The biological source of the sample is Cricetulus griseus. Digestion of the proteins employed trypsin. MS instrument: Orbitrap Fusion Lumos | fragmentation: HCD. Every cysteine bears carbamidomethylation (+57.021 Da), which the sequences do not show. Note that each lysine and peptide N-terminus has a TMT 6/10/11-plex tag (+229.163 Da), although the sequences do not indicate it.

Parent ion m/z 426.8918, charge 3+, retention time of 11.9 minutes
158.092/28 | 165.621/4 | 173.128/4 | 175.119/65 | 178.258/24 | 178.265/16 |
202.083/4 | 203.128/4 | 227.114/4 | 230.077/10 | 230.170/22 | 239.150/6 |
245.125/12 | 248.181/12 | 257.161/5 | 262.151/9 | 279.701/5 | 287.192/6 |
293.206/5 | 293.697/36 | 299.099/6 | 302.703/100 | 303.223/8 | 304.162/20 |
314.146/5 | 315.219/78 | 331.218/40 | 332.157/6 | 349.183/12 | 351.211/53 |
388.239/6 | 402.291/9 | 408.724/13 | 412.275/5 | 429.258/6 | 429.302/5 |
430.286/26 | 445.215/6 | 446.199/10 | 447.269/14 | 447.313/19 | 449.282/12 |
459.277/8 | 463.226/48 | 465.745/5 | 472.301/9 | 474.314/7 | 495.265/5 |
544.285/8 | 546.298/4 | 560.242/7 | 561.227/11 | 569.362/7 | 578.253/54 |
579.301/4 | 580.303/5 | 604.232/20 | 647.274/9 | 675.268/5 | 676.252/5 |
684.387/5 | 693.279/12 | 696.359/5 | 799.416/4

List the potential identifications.
TVRN[Deamidated]DNSSR
Match confidence: 99%
Not ruled out: nothing close

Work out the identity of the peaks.
158.09 y1-NH3 | 175.12 y1 | 202.08 int(NS) | 230.08 int(DN) | 230.17 cleaved tag | 245.13 y2-NH3 | 262.15 y2 | 293.70 b3^2 | 303.22 a1 | 331.22 b1 | 332.16 y3-NH3 | 349.18 y3 | 351.21 b4^2 | 402.29 a2 | 408.72 b5^2 | 412.28 b2-H2O | 430.29 b2 | 445.22 y4-H2O | 446.20 y4-NH3 | 463.23 y4 | 465.75 b6^2 | 560.24 y5-H2O | 561.23 y5-NH3 | 569.36 b3-NH3 | 578.25 y5 | 675.27 y6-H2O | 676.25 y6-NH3 | 684.39 b4-NH3 | 693.28 y6 | 799.42 b5-NH3

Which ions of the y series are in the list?
y1, y2, y3, y4, y5 and y6.